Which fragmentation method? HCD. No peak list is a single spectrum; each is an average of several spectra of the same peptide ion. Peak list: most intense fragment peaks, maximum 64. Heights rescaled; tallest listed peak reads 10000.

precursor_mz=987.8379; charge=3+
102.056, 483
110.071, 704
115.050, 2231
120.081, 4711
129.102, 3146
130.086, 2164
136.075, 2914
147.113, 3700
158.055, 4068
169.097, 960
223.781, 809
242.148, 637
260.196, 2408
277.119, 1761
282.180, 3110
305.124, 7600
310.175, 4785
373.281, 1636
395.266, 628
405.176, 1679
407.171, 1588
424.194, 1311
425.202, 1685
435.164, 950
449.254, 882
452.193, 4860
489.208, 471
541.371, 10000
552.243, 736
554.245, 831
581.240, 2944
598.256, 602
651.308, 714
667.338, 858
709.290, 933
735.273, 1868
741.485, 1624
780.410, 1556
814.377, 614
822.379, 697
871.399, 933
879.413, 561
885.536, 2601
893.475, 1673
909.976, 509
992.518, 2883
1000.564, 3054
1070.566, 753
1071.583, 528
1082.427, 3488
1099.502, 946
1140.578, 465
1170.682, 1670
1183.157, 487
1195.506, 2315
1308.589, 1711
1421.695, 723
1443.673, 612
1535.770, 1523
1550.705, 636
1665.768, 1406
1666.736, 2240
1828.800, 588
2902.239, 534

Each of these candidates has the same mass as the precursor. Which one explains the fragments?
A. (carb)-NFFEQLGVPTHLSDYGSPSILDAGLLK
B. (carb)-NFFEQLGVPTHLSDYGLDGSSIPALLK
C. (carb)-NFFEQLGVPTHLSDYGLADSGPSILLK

B, i.e. (carb)-NFFEQLGVPTHLSDYGLDGSSIPALLK. b and y ions that find a matching peak: 15 for A, 18 for B and 16 for C.

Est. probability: 99%
Peak labels: y5 541.371; b2 305.124; b3 452.193; imm. F 120.081; b1 158.055; y1 147.113; y1-H2O 129.102; internal IPA 282.180; y10 1000.564; b4 581.240; imm. Y 136.075; y19²⁺ 992.518; y9 885.536; y2 260.196; y1-NH3 130.086; internal FE 277.119; internal FEQ 405.176; y17²⁺ 893.475; y12 1170.682; y3 373.281; y7 741.485; y15 1535.770; a3 424.194; internal PA 169.097; b3-NH3 435.164; b5 709.290; internal PTHL 449.254; y21²⁺ 1070.566; internal FFEQ 552.243; internal PTHLSD 651.308; imm. H 110.071; b6 822.379; internal QL 242.148; internal IPAL 395.266; imm. E 102.056